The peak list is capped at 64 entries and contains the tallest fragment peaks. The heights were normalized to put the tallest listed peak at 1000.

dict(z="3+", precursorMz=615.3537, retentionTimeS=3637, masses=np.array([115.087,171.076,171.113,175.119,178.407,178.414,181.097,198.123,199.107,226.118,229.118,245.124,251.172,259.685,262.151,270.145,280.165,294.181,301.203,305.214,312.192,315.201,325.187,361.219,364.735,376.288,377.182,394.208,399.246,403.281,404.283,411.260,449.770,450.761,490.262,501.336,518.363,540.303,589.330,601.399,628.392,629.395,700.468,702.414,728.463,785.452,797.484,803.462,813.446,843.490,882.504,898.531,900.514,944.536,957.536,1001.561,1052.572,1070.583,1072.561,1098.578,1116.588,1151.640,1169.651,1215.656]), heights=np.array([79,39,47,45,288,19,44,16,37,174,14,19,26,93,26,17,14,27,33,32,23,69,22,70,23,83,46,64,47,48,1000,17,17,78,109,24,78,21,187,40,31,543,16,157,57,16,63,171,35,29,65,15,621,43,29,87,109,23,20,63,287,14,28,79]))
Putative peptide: (tmtpro)-VPQVS(fo)TPTLVEVSR, highly likely
Mods: a TMTpro tag on the N-terminus and formylation on S5
Formula: C75[13C]7H139N19[15N]2O26
Calculated monoisotopic mass: 1843.0376 Da
Precursor error: +0.9 ppm
Explained intensity: 76%
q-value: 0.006
Neutral mass: 1843.039 Da
Annotated peaks: int(TP-CO) at 171.113 | y1 at 175.119 | int(TP-H2O) at 181.097 | int(PQ-CO) at 198.123 | int(TP) at 199.107 | int(PQ) at 226.118 | int(VE) at 229.118 | y2-NH3 at 245.124 | y2 at 262.151 | int(PTL-H2O) at 294.181 | tag ion at 305.214 | int(PTL) at 312.192 | int(PQV) at 325.187 | y3 at 361.219 | a1 at 376.288 | b1 at 404.283 | int(PTLV) at 411.260 | y8 2+ at 450.761 | y4 at 490.262 | b2 at 501.336 | int(PTLVE) at 540.303 | y5 at 589.330 | a3 at 601.399 | b3 at 629.395 | a4 at 700.468 | y6 at 702.414 | b4 at 728.463 | y7-H2O at 785.452 | y7 at 803.462 | b5 at 843.490 | y8-H2O at 882.504 | y8 at 900.514 | b6 at 944.536 | y9 at 1001.561 | y10-H2O at 1098.578 | y10 at 1116.588 | y11 at 1215.656

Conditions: The material is from Homo sapiens. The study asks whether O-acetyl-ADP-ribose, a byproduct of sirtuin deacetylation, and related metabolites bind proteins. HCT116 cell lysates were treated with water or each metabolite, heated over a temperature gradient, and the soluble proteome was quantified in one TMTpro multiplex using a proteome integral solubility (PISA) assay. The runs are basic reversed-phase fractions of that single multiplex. Enzyme: trypsin. MS instrument: Orbitrap Fusion Lumos | fragmentation: HCD.